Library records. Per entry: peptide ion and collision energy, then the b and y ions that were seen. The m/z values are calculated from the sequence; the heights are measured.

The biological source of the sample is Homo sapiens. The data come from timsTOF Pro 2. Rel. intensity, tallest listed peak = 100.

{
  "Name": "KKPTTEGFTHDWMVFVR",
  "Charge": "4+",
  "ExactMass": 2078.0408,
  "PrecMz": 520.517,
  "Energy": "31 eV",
  "peak_list": [[274.187,48,"y2"],[326.186,27,"y5++"],[421.256,27,"y3"],[520.324,85,"y4"],[545.269,29,"y8++"],[556.345,48,"b5"],[621.809,72,"b11++"],[651.365,27,"y5"],[669.327,100,"y10++"],[697.837,18,"y11++"],[742.409,12,"b7"],[837.444,41,"y6"],[952.471,61,"y7"],[1089.530,34,"y8"],[1190.578,12,"y9"]]
}

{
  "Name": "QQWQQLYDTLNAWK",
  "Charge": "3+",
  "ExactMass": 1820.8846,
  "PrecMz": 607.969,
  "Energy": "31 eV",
  "peak_list": [[333.192,48,"y2"],[404.229,25,"y3"],[443.204,17,"b3"],[518.272,100,"y4"],[571.262,27,"b4"],[631.356,57,"y5"],[699.321,41,"b5"],[732.404,29,"y6"],[812.405,35,"b6"],[847.420,23,"y13++"],[847.431,42,"y7"],[1010.494,28,"y8"],[1123.578,55,"y9"]]
}

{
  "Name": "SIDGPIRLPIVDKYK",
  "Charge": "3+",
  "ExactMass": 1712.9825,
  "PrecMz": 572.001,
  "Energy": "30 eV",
  "peak_list": [[310.176,93,"y2"],[438.271,62,"y3"],[553.298,26,"y4"],[652.366,34,"y5"],[671.416,27,"y11++"],[699.927,100,"y12++"],[739.410,15,"b7"],[757.440,46,"y13++"],[852.494,12,"b8"],[862.503,26,"y7"]]
}

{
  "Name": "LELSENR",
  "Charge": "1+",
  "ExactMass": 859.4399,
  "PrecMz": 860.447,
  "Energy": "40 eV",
  "peak_list": [[289.162,37,"y2"],[356.218,62,"b3"],[418.204,100,"y3"],[505.237,55,"y4"],[572.293,34,"b5"],[618.321,48,"y5"],[686.336,15,"b6"]]
}

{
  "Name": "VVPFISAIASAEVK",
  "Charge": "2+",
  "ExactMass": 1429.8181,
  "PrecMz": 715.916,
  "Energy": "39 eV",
  "peak_list": [[446.261,84,"y4"],[533.293,29,"y5"],[604.330,49,"y6"],[717.414,100,"y7"],[788.451,22,"y8"],[875.483,84,"y9"],[988.567,73,"y10"],[1232.688,41,"y12"]]
}

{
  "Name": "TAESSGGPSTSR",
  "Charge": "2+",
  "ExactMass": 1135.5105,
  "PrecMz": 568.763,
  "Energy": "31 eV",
  "peak_list": [[547.283,41,"y5"],[661.326,84,"y7"],[748.358,51,"y8"],[835.390,100,"y9"],[964.433,32,"y10"]]
}

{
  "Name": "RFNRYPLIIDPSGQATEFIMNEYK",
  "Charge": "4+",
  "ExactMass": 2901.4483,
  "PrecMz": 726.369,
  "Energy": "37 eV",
  "peak_list": [[310.176,22,"y2"],[439.219,7,"y3"],[474.264,47,"b7++"],[530.806,15,"b8++"],[537.252,24,"y8++"],[553.262,24,"y4"],[587.348,34,"b9++"],[644.862,100,"b10++"],[684.302,44,"y5"],[693.388,25,"b11++"],[736.904,14,"b12++"],[737.384,6,"b5"],[765.415,25,"b13++"],[797.386,17,"y6"],[829.444,7,"b14++"],[915.487,20,"b16++"],[944.455,21,"y7"],[980.008,16,"b17++"],[1053.542,14,"b18++"],[1073.497,11,"y8"],[1173.689,19,"b9"],[1174.545,28,"y9"],[1245.582,30,"y10"],[1288.716,15,"b10"],[1430.662,6,"y12"]]
}

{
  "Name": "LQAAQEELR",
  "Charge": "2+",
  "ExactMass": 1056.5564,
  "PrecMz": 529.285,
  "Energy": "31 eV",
  "peak_list": [[242.150,25,"b2"],[288.203,100,"y2"],[313.187,57,"b3"],[417.246,7,"y3"],[512.283,11,"b5"],[641.325,26,"b6"],[745.384,44,"y6"],[770.368,37,"b7"],[816.421,7,"y7"],[883.452,26,"b8"]]
}

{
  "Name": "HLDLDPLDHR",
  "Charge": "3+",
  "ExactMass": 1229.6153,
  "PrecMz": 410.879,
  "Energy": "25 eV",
  "peak_list": [[251.150,19,"b2"],[312.178,100,"y2"],[366.177,5,"b3"],[427.205,56,"y3"],[479.261,19,"b4"],[490.743,25,"y8++"],[540.289,16,"y4"],[594.288,46,"b5"],[637.342,23,"y5"]]
}

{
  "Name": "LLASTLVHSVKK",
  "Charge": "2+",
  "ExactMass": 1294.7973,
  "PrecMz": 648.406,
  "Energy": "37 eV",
  "peak_list": [[227.175,53,"b2"],[461.308,81,"y4"],[598.367,38,"y5"],[599.376,60,"b6"],[697.436,79,"y6"],[698.445,100,"b7"],[810.520,51,"y7"],[911.567,38,"y8"],[998.599,44,"y9"],[1069.636,72,"y10"]]
}

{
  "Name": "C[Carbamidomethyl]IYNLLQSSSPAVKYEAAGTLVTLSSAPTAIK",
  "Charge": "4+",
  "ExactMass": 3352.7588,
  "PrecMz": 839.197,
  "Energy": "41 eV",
  "peak_list": [[444.263,61,"y9++"],[529.334,70,"y5"],[551.228,32,"b4"],[600.372,47,"y6"],[651.387,13,"y13++"],[664.312,100,"b5"],[687.404,82,"y7"],[774.436,30,"y8"],[777.396,39,"b6"],[905.455,27,"b7"],[988.567,13,"y10"],[1138.131,65,"y23++"]]
}

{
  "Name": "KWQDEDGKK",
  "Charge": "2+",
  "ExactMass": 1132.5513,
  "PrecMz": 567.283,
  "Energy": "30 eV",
  "peak_list": [[332.229,100,"y3"],[443.240,60,"b3"],[558.267,51,"b4"],[691.326,14,"y6"],[802.337,50,"b6"],[819.384,30,"y7"],[859.358,45,"b7"],[987.453,43,"b8"],[1005.464,30,"y8"]]
}

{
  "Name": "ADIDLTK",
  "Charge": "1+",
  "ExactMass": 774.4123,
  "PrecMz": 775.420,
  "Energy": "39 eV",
  "peak_list": [[248.160,48,"y2"],[300.155,17,"b3"],[361.245,53,"y3"],[415.182,82,"b4"],[476.271,76,"y4"],[528.266,74,"b5"],[589.356,100,"y5"],[629.314,28,"b6"],[704.383,43,"y6"]]
}

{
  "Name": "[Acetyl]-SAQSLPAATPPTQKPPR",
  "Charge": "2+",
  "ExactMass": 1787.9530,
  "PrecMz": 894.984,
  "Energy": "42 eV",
  "peak_list": [[329.146,96,"b3"],[369.224,48,"y3"],[416.178,100,"b4"],[497.319,27,"y4"],[529.262,15,"b5"],[697.352,14,"b7"],[920.531,48,"y8"],[1021.579,14,"y9"],[1092.616,13,"y10"],[1260.706,29,"y12"]]
}